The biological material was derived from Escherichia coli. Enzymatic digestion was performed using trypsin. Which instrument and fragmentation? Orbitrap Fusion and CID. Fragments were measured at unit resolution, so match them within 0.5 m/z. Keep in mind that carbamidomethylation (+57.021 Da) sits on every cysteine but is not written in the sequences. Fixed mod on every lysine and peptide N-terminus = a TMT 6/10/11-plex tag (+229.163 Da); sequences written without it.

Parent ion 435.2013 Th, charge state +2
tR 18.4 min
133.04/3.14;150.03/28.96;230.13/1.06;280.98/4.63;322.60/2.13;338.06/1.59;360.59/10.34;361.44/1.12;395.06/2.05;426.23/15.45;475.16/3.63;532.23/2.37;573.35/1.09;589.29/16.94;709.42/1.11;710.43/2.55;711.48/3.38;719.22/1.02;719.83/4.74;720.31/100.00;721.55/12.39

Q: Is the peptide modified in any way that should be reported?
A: No, none to report.

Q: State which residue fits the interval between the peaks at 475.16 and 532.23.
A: The match is glycine (G): gap 57.07, residue mass 57.02.

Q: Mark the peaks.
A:
* 133.04 = y1-NH3
* 150.03 = y1
* 280.98 = y2
* 338.06 = y3
* 395.06 = y4
* 426.23 = prec-H2O++
* 475.16 = b3
* 532.23 = b4
* 589.29 = b5
* 720.31 = b6

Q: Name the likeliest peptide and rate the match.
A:
#1 GGMGGMM | very strong

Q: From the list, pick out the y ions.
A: y1, y2, y3 and y4.

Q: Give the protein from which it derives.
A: Chaperonin GroEL (groEL, P0A6F7), residues 542 to 548.

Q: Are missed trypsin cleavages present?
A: None present.